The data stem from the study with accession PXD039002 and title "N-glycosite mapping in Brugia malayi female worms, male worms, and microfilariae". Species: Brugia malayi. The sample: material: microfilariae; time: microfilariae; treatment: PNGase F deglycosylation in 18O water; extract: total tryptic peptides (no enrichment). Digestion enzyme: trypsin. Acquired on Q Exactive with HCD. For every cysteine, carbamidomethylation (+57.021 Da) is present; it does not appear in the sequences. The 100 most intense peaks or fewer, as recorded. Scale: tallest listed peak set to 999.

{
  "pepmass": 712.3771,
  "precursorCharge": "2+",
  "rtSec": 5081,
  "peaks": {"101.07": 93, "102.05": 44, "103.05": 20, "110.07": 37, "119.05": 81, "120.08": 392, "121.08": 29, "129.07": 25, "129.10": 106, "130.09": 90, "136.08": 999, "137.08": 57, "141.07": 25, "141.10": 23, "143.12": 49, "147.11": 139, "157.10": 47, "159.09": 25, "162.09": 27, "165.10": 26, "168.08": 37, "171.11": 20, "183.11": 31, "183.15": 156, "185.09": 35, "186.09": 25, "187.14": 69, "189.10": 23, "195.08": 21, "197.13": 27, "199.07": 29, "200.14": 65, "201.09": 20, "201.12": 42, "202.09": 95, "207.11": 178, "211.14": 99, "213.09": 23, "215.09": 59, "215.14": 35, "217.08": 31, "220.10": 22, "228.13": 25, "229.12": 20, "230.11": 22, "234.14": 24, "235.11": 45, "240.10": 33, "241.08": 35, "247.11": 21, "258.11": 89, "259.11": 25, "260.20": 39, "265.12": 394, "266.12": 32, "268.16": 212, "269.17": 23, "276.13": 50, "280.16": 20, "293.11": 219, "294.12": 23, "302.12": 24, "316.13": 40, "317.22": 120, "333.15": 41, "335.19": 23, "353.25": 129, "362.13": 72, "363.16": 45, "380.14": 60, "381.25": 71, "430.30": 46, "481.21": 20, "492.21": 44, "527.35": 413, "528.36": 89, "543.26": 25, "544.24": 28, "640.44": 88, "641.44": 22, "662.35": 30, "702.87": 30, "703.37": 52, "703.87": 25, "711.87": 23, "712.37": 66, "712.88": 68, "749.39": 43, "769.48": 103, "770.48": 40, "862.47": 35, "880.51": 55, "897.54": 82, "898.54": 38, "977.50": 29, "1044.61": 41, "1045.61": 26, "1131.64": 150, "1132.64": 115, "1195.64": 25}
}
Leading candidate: YESFQEIPLGIK, 0.99
Chemical formula: C67H102N14O20
Precursor neutral mass: 1422.740 Da
Residues the ladder does not order: Y1-E2
Peak identities: 101.07 = immonium Q, 102.05 = immonium E, 120.08 = immonium F, 121.08 = immonium F 13C, 129.10 = y1-H2O, 130.09 = y1-NH3, 136.08 = immonium Y, 137.08 = immonium Y 13C, 143.12 = internal LG-CO, 147.11 = y1, 171.11 = internal LG, 183.15 = internal IP-CO, 199.07 = internal ES-H2O, 207.11 = internal SF-CO, 211.14 = internal IP, 217.08 = internal ES, 230.11 = internal QE-CO, 235.11 = internal SF, 240.10 = internal QE-H2O, 258.11 = internal QE, 260.20 = y2, 265.12 = a2, 266.12 = a2 13C, 268.16 = internal PLG, 269.17 = internal PLG 13C, 276.13 = internal FQ, 293.11 = b2, 294.12 = b2 13C, 317.22 = y3, 362.13 = b3-H2O, 363.16 = internal SFQ, 380.14 = b3, 381.25 = internal IPLG, 430.30 = y4, 492.21 = internal ESFQ, 527.35 = y5, 528.36 = y5 13C, 640.44 = y6, 641.44 = y6 13C, 703.37 = parent-H2O++, 703.87 = parent-H2O++ 13C, 712.37 = parent++, 712.88 = parent++ 13C, 769.48 = y7, 770.48 = y7 13C, 880.51 = y8-NH3, 897.54 = y8, 898.54 = y8 13C, 1044.61 = y9, 1045.61 = y9 13C, 1131.64 = y10, 1132.64 = y10 13C